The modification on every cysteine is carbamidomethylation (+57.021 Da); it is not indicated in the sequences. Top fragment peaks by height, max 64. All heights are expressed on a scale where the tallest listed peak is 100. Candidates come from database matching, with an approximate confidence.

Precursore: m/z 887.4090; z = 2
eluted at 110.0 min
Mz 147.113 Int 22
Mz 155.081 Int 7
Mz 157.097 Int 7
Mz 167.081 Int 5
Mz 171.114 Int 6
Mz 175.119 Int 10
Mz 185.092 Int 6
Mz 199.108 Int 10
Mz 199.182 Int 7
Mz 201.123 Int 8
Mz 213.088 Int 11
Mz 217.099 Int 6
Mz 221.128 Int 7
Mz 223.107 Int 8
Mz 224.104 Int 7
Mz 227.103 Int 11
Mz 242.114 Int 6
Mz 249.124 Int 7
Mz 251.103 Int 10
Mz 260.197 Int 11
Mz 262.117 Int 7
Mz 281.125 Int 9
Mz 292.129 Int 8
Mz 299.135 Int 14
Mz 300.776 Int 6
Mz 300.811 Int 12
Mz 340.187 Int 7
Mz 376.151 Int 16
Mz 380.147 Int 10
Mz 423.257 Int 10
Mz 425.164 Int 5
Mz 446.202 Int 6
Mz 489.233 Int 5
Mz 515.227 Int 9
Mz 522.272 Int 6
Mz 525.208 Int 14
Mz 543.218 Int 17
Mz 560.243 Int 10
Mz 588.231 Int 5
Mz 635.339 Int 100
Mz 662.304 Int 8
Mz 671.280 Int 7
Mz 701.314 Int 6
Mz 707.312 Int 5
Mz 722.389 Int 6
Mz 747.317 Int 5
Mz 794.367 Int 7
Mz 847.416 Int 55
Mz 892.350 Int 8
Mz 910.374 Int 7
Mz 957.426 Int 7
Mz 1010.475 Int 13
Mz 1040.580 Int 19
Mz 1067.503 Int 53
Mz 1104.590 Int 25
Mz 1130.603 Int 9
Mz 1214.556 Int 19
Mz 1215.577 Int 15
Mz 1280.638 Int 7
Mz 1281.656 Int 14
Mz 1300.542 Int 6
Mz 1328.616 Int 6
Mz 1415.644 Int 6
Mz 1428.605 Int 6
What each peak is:
  147.113 y1
  260.197 y2
  423.257 y3
  635.339 y5
  847.416 y7
  1010.475 y8
  1067.503 y9
  1214.556 y10
  1328.616 y11
  1415.644 y12
  262.117 b3
  446.202 b5
  560.243 b6
  707.312 b7
  543.218 b6-NH3
  910.374 b9-NH3
  155.081 internal GP
  157.097 internal PS-CO
  167.081 internal PS-H2O
  185.092 internal PS
  213.088 internal PD
  224.104 internal GPS-H2O
  242.114 internal GPS
  281.125 internal PSN-H2O
  299.135 internal PSN
  376.151 internal YPD
  425.164 internal PDPD
  489.233 internal PDYL
  588.231 internal PDPDY
  701.314 internal PDPDYL
Rank 1: FGGPSNFGYPDPDYLK
Confidence: 99%
Intensity explained: 60% | Cleavages seen: 11 of 15 | Protein: E3 ubiquitin-protein ligase (Dtx3l, D3Z8X6) | Residues: 776-791

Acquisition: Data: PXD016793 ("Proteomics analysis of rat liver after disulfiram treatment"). The sample originates from Rattus norvegicus. Sample details: strain: Sprague-Dawley; material: liver; treatment: none (standard diet alone); dose: 0 mg/kg body weight; medium: standard diet; time: 12 weeks. Digestion protease: trypsin. The measurements used Q Exactive as the mass spectrometer and HCD for fragmentation.